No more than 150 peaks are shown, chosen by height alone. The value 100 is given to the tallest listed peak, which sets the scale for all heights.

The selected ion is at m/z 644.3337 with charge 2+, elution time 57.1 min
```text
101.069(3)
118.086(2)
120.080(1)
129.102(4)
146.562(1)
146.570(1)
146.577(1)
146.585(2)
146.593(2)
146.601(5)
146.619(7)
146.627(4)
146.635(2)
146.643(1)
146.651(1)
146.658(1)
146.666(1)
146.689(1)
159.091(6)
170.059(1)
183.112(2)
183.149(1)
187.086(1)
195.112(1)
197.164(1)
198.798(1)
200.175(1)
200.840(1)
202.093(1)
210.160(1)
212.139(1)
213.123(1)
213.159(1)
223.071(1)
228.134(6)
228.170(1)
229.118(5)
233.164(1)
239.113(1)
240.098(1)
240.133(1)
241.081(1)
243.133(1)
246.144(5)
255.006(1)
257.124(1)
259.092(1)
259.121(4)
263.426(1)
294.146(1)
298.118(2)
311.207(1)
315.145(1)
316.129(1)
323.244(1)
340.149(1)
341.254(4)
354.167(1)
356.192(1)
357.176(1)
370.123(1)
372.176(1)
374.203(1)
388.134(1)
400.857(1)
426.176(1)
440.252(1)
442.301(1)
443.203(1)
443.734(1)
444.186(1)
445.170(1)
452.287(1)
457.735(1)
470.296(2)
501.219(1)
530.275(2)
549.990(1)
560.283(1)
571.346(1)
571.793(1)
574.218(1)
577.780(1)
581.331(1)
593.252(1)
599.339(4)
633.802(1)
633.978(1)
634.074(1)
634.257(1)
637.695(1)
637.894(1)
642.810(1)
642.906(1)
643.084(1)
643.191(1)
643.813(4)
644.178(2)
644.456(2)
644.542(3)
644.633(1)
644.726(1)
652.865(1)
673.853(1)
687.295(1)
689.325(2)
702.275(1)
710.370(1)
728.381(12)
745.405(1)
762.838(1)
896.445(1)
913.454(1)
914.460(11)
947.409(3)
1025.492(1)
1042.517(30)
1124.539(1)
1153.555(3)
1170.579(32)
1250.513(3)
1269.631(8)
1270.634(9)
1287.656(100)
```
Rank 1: KVIEEEWQQV, probability 99%
PTMs: none
Calculated mass: 1286.6507 Da
Precursor error: +1.7 ppm
Matched intensity: 69%
Bonds covered: 8 of 9
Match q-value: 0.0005
Organism: Homo sapiens
Order taken from the database: K1-V2
Assigned peaks:
118.086 → y_1+
159.091 → W immonium
200.175 → a_2+
210.160 → b_2-H2O+
213.159 → int. VI
228.134 → y_2-H2O+
228.170 → b_2+
229.118 → y_2-NH3+
241.081 → int. EE-H2O
243.133 → int. IE
246.144 → y_2+
257.124 → int. QQ
259.092 → int. EE
298.118 → int. EW-H2O
315.145 → int. WQ
316.129 → int. EW
323.244 → b_3-H2O+
341.254 → b_3+
354.167 → int. IEE-H2O
356.192 → y_3-H2O+
357.176 → y_3-NH3+
370.123 → int. EEE-H2O
372.176 → int. IEE
374.203 → y_3+
388.134 → int. EEE
426.176 → int. EWQ-H2O
442.301 → a_4+
443.203 → int. WQQ
444.186 → int. EWQ
445.170 → int. EEW
452.287 → b_4-H2O+
457.735 → b_7++
470.296 → b_4+
501.219 → int. IEEE
560.283 → y_4+
571.346 → a_5+
581.331 → b_5-H2O+
599.339 → b_5+
689.325 → y_5+
710.370 → b_6-H2O+
728.381 → b_6+
896.445 → b_7-H2O+
914.460 → b_7+
947.409 → y_7+
1025.492 → b_8-NH3+
1042.517 → b_8+
1153.555 → b_9-NH3+
1170.579 → b_9+
1287.656 → precursor+

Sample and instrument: The biological material was derived from Homo sapiens. The sample: run type: fraction series; strain: SK-N-MC expressing HLA-A*02:01; material: cells; health: Ewing sarcoma; treatment: untreated; extract: HLA class I peptides (bb7.2 immunoprecipitation); fraction: 9. Protease digestion: not performed. The instrument was Orbitrap Fusion.